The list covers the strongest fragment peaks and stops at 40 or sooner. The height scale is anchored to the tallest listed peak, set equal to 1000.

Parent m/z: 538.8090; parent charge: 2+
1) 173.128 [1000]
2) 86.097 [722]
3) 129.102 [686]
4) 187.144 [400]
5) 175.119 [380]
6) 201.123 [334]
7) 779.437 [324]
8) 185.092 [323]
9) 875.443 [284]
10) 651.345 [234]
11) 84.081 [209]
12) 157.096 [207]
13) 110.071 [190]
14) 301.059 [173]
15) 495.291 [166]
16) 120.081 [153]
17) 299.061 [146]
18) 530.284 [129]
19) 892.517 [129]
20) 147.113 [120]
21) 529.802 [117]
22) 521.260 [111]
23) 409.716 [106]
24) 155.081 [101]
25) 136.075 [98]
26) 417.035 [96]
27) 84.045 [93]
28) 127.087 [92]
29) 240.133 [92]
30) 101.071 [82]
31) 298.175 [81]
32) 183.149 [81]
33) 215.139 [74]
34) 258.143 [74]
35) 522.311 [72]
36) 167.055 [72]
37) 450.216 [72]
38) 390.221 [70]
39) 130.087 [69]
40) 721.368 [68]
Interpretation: SPIKESLFR
Match confidence: 99%
PTMs: none
Chemical formula: C49H81N13O14
Precursor mass error: +0.8 ppm
Intensity explained: 40%
Bond coverage: 5 of 8
From protein: Golgin subfamily A member 4 (GOLGA4, Q13439)
Species: Homo sapiens
Neutral mass: 1075.603 Da
Fragment annotation: {"imm E-18": 84.045, "imm K-17": 84.081, "imm L/I": 86.097, "imm F": 120.081, "a2": 157.096, "y1": 175.119, "b2": 185.092, "b3": 298.175, "y6^2+": 390.221, "y8^2+": 495.291, "parent-18^2+": 529.802, "y5": 651.345, "y6": 779.437, "y7": 892.517}

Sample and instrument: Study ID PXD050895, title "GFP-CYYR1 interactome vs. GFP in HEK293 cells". The sample comes from Homo sapiens. Sample conditions: strain: HEK293; material: cell lysate; extract: GFP-Trap affinity pull-down. Enzyme: trypsin. Data were collected with HCD fragmentation on Q Exactive HF-X.